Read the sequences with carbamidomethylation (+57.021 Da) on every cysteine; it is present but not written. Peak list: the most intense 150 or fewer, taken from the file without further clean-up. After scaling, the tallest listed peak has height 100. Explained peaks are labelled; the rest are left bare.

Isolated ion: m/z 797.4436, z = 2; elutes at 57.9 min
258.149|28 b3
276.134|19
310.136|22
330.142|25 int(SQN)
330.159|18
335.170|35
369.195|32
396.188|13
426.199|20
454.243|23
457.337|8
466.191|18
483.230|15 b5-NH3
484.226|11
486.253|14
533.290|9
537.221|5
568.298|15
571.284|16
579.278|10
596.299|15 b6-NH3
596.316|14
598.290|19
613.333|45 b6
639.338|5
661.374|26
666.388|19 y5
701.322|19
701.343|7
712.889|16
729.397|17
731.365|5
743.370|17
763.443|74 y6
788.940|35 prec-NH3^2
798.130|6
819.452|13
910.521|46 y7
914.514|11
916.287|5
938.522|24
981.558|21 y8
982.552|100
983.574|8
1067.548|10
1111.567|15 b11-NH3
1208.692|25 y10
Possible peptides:
* GISQNIAFPTVYKR, probability 90%
Elemental formula: C73H116N20O20; Precursor mass error: +3.2 ppm; Protein match: Cobalt-zinc-cadmium resistance protein CzcA (SAMN05444388_1253, A0A1M6Y2J2); Taxon: Flavobacterium johnsoniae; Specificity: one end was not made by the enzyme; Stretches of unproven order: G1-S3, N5-I6, T10-R14

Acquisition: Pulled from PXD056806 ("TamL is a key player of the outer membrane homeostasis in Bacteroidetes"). The sample under study is from Flavobacterium johnsoniae. Conditions of this sample: medium: CYE medium. The peptides come from proteins digested with trypsin. Recorded on timsTOF Pro.